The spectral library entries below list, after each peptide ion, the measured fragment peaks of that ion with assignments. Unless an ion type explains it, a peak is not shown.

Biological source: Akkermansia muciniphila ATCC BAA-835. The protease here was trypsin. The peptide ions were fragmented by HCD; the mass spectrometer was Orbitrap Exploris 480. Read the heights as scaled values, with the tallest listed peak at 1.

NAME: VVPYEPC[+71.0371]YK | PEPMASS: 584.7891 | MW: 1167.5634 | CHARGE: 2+
ProductMz Abund annotation
129.102 0.19 y1-H2O+
136.076 0.09 immonium Y
147.113 0.06 y1+
171.149 0.55 a2+
199.144 0.17 b2+
233.128 0.41 internal-PY-CO
261.124 0.25 internal-PY
272.106 0.09 internal-PC[+71.0371]
310.177 0.06 y2+
390.166 0.19 internal-PYE
435.171 0.06 internal-PC[+71.0371]Y
484.221 0.08 y3+
485.721 0.94 y7++
581.275 1.00 y4+
661.263 0.04 internal-PYEPC[+71.0371]
692.307 0.25 y5-H2O+
710.318 0.38 y5+
873.381 0.60 y6+
970.435 0.57 y7+
END
Match confidence: 0.90

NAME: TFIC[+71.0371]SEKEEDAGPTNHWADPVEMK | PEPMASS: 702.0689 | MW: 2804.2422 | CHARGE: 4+
ProductMz Abund annotation
102.055 0.09 immonium E
104.053 0.05 immonium M
110.071 0.14 immonium H
120.081 0.13 immonium F
129.102 0.52 y1-H2O+
130.086 0.05 y1-NH3+
147.113 0.12 y1+
159.092 0.04 immonium W
221.129 1.00 a2+
249.124 0.40 b2+
260.143 0.06 y2-H2O+
278.153 0.20 y2+
288.138 0.07 internal-IC[+71.0371]
326.171 0.09 internal-PVE
389.185 0.05 y3-H2O+
407.196 0.06 y3+
556.768 0.05 y9++
603.318 0.46 y5+
712.835 0.05 y12++
713.335 0.05 y12++ 13C
718.340 0.06 y6+
741.342 0.09 y13++
776.868 0.10 y14++
789.384 0.11 y7+
815.361 0.25 y21+++
834.370 0.07 y15++
847.379 0.07 b15++
853.055 0.19 y22+++
890.401 0.05 y16-NH3++
963.406 0.06 y17++
975.460 0.12 y8+
1027.469 0.05 y18++
1135.511 0.07 y20++
END
Match confidence: 0.85